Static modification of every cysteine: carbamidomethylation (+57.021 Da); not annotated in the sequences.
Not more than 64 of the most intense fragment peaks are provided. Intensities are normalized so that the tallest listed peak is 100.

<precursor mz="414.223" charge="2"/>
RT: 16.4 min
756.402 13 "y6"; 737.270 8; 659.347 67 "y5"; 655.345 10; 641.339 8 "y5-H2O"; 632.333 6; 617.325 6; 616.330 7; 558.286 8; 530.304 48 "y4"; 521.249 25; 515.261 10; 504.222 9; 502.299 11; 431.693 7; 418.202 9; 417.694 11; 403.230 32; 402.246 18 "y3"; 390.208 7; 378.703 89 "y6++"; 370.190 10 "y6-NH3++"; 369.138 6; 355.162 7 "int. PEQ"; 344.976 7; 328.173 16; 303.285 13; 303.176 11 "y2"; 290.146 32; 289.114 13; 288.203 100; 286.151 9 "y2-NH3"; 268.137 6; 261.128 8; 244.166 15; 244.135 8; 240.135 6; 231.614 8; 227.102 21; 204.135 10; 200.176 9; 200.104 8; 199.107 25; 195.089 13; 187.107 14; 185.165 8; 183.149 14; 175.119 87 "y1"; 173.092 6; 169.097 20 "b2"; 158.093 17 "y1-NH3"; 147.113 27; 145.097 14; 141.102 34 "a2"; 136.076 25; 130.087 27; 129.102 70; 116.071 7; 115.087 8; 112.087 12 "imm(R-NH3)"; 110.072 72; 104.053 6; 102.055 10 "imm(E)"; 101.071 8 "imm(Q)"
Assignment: APEQVQR
Probability: 99%
Modified residues: none
Chemical formula: C34H58N12O12
Calculated monoisotopic mass: 826.4297 Da
Intensity explained: 37%
Cleavages seen: 6 of 6
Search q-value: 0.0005
Organism: Homo sapiens
Measured neutral mass: 826.431 Da

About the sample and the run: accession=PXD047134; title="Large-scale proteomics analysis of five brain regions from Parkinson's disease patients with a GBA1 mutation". Sampled organism(s): Homo sapiens. Sample conditions: material: brain tissue; clinical group: idiopathic Parkinson's disease. Protease: trypsin. Measured on Q Exactive HF (HCD).